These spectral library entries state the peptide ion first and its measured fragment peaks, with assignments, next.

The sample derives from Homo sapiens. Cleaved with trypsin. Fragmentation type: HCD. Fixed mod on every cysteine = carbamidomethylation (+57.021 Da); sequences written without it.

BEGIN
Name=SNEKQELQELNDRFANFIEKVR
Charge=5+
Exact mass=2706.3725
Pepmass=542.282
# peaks
m_z: 120.081 ab: 412 label: immonium F
m_z: 129.102 ab: 224
m_z: 157.061 ab: 138
m_z: 175.119 ab: 243 label: y1
m_z: 185.055 ab: 91 label: b2-NH3
m_z: 197.128 ab: 90
m_z: 202.082 ab: 217 label: b2
m_z: 215.138 ab: 141
m_z: 230.113 ab: 92 label: b4 2+
m_z: 240.098 ab: 66 label: QE-H2O internal
m_z: 240.134 ab: 255 label: EK-H2O internal
m_z: 241.082 ab: 77
m_z: 241.155 ab: 96
m_z: 257.161 ab: 150 label: y2-NH3
m_z: 258.108 ab: 86 label: QE internal
m_z: 258.145 ab: 63 label: EK internal
m_z: 274.187 ab: 143 label: y2
m_z: 322.708 ab: 65 label: y5 2+
m_z: 331.125 ab: 95 label: b3
m_z: 353.182 ab: 61 label: QEL-H2O internal
m_z: 371.193 ab: 62 label: QEL internal
m_z: 375.178 ab: 58
m_z: 393.213 ab: 192
m_z: 396.243 ab: 65 label: y6 2+
m_z: 401.210 ab: 63
m_z: 402.282 ab: 299 label: y3
m_z: 411.225 ab: 68
m_z: 442.192 ab: 79 label: b4-NH3
m_z: 513.315 ab: 94 label: y4-H2O
m_z: 531.324 ab: 999 label: y4
m_z: 569.272 ab: 63 label: b5-H2O
m_z: 570.260 ab: 63
m_z: 584.312 ab: 86 label: y14 3+
m_z: 587.279 ab: 132 label: b5
m_z: 615.322 ab: 107
m_z: 620.994 ab: 481
m_z: 629.295 ab: 55
m_z: 640.365 ab: 90 label: y10 2+
m_z: 640.876 ab: 73
m_z: 644.408 ab: 391 label: y5
m_z: 654.399 ab: 57
m_z: 697.888 ab: 58
m_z: 698.391 ab: 64
m_z: 699.293 ab: 138 label: b6-NH3
m_z: 716.320 ab: 364 label: b6
m_z: 718.329 ab: 90
m_z: 746.386 ab: 119 label: y12-NH3 2+
m_z: 754.901 ab: 473 label: y12 2+
m_z: 791.477 ab: 134 label: y6
m_z: 802.947 ab: 67
m_z: 811.443 ab: 328 label: y13 2+
m_z: 831.425 ab: 61
m_z: 832.424 ab: 68
m_z: 867.471 ab: 77
m_z: 875.965 ab: 270 label: y14 2+
m_z: 886.422 ab: 66
m_z: 905.536 ab: 85
m_z: 931.484 ab: 81 label: y15-NH3 2+
m_z: 931.998 ab: 123
m_z: 939.995 ab: 88 label: y15 2+
m_z: 957.467 ab: 73 label: b8
m_z: 960.454 ab: 78
m_z: 1071.510 ab: 140
m_z: 1107.546 ab: 61
END
Confidence in the match: confident

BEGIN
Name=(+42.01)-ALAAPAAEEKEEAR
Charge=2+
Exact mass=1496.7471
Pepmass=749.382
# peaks
m_z: 133.061 ab: 158
m_z: 141.103 ab: 28 label: AP-CO internal
m_z: 159.092 ab: 87
m_z: 169.097 ab: 54 label: AP internal
m_z: 175.119 ab: 82 label: y1
m_z: 181.134 ab: 47
m_z: 185.129 ab: 59 label: LA internal
m_z: 199.144 ab: 321 label: a2
m_z: 207.042 ab: 36
m_z: 207.066 ab: 37
m_z: 209.129 ab: 90 label: b2-H2O
m_z: 216.098 ab: 30
m_z: 226.082 ab: 38
m_z: 227.067 ab: 60
m_z: 227.139 ab: 313 label: b2
m_z: 240.134 ab: 36 label: AAP internal
m_z: 244.093 ab: 201
m_z: 246.156 ab: 104 label: y2
m_z: 256.166 ab: 74 label: LAA internal
m_z: 280.166 ab: 95 label: b3-H2O
m_z: 298.176 ab: 681 label: b3
m_z: 304.163 ab: 26
m_z: 313.113 ab: 44
m_z: 315.147 ab: 27
m_z: 331.123 ab: 29
m_z: 341.221 ab: 27 label: a4
m_z: 369.217 ab: 111 label: b4
m_z: 375.201 ab: 36 label: y3
m_z: 391.162 ab: 31
m_z: 400.148 ab: 35
m_z: 432.222 ab: 39
m_z: 504.243 ab: 55 label: y4
m_z: 516.755 ab: 25 label: y9 2+
m_z: 565.279 ab: 436 label: y10 2+
m_z: 577.279 ab: 33
m_z: 586.220 ab: 28
m_z: 600.797 ab: 142 label: y11 2+
m_z: 616.290 ab: 39
m_z: 626.305 ab: 45
m_z: 632.339 ab: 46 label: y5
m_z: 636.316 ab: 46 label: y12 2+
m_z: 683.323 ab: 220
m_z: 731.379 ab: 57
m_z: 740.377 ab: 68 label: parent-H2O 2+
m_z: 757.336 ab: 29
m_z: 761.380 ab: 59 label: y6
m_z: 782.391 ab: 92
m_z: 812.854 ab: 55
m_z: 890.419 ab: 76 label: y7
m_z: 891.433 ab: 26
m_z: 911.430 ab: 67
m_z: 912.447 ab: 32
m_z: 961.461 ab: 102 label: y8
m_z: 1032.497 ab: 76 label: y9
m_z: 1039.501 ab: 42
m_z: 1112.521 ab: 25 label: y10-NH3
m_z: 1126.531 ab: 70
m_z: 1129.550 ab: 999 label: y10
m_z: 1171.559 ab: 50
m_z: 1197.565 ab: 44
m_z: 1200.588 ab: 127 label: y11
m_z: 1271.627 ab: 179 label: y12
m_z: 1312.602 ab: 32
m_z: 1399.615 ab: 32
END
Confidence in the match: confident

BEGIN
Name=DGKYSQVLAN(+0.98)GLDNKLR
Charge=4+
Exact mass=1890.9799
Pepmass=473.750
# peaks
m_z: 101.071 ab: 121 label: immonium Q
m_z: 102.055 ab: 89
m_z: 110.072 ab: 298
m_z: 115.087 ab: 89
m_z: 120.081 ab: 594
m_z: 129.102 ab: 999
m_z: 130.086 ab: 145
m_z: 131.081 ab: 107
m_z: 136.076 ab: 670 label: immonium Y
m_z: 141.066 ab: 165
m_z: 143.118 ab: 374 label: GL-CO internal
m_z: 147.113 ab: 201
m_z: 157.134 ab: 393 label: LA-CO internal
m_z: 158.093 ab: 92 label: y1-NH3
m_z: 159.076 ab: 143 label: AN(+0.98)-CO internal
m_z: 166.061 ab: 53
m_z: 171.113 ab: 137 label: GL internal
m_z: 175.119 ab: 607 label: y1
m_z: 183.113 ab: 103
m_z: 185.129 ab: 172 label: LA internal
m_z: 185.165 ab: 651 label: VL-CO internal
m_z: 187.072 ab: 165 label: AN(+0.98) internal
m_z: 199.181 ab: 158
m_z: 201.123 ab: 137
m_z: 213.160 ab: 201 label: VL internal
m_z: 215.139 ab: 54
m_z: 235.120 ab: 252
m_z: 237.123 ab: 108
m_z: 240.133 ab: 111
m_z: 244.092 ab: 192 label: AN(+0.98)G internal
m_z: 283.141 ab: 115 label: b3-H2O
m_z: 286.140 ab: 53 label: N(+0.98)GL internal
m_z: 288.203 ab: 288 label: y2
m_z: 301.151 ab: 54 label: b3
m_z: 311.171 ab: 151
m_z: 330.129 ab: 92
m_z: 371.228 ab: 133
m_z: 408.241 ab: 425 label: y7 2+
m_z: 412.181 ab: 81
m_z: 416.297 ab: 130 label: y3
m_z: 463.191 ab: 54
m_z: 464.214 ab: 138 label: b4
m_z: 465.754 ab: 347 label: y8 2+
m_z: 501.272 ab: 466 label: y9 2+
m_z: 513.313 ab: 95 label: y4-NH3
m_z: 530.342 ab: 537 label: y4
m_z: 536.304 ab: 101
m_z: 551.242 ab: 126 label: b5
m_z: 555.999 ab: 87
m_z: 557.815 ab: 144 label: y10 2+
m_z: 568.269 ab: 100
m_z: 628.340 ab: 134 label: y5-NH3
m_z: 645.366 ab: 781 label: y5
m_z: 662.279 ab: 97 label: b6-NH3
m_z: 679.304 ab: 333 label: b6
m_z: 736.388 ab: 713
m_z: 758.448 ab: 91 label: y6
m_z: 778.371 ab: 133 label: b7
m_z: 815.477 ab: 392 label: y7
m_z: 835.457 ab: 196
m_z: 850.552 ab: 182
m_z: 914.537 ab: 154
m_z: 930.499 ab: 316 label: y8
m_z: 1001.535 ab: 190 label: y9
END
Confidence in the match: fairly confident